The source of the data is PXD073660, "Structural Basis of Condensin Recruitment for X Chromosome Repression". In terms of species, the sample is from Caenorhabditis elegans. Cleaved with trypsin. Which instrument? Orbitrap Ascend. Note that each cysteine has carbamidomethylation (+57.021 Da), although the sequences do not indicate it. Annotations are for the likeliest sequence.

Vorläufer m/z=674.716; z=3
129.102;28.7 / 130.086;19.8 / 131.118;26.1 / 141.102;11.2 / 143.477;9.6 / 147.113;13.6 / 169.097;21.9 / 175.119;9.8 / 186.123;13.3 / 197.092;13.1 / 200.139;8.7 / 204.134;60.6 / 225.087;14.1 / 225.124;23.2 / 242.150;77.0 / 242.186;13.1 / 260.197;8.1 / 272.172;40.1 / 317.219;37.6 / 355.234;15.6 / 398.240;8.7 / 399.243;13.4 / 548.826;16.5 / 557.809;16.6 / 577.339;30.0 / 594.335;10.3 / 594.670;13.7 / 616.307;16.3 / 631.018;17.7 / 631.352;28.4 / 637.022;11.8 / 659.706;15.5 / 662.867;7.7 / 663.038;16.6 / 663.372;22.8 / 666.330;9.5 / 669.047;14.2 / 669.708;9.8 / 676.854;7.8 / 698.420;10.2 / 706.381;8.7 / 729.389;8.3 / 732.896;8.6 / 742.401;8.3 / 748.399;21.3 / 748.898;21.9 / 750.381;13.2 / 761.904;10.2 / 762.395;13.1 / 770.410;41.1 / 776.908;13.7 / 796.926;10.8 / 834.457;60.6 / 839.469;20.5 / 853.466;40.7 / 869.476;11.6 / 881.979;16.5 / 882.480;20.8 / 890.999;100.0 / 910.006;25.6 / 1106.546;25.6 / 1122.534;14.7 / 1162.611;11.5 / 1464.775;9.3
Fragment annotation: -
Candidate: none found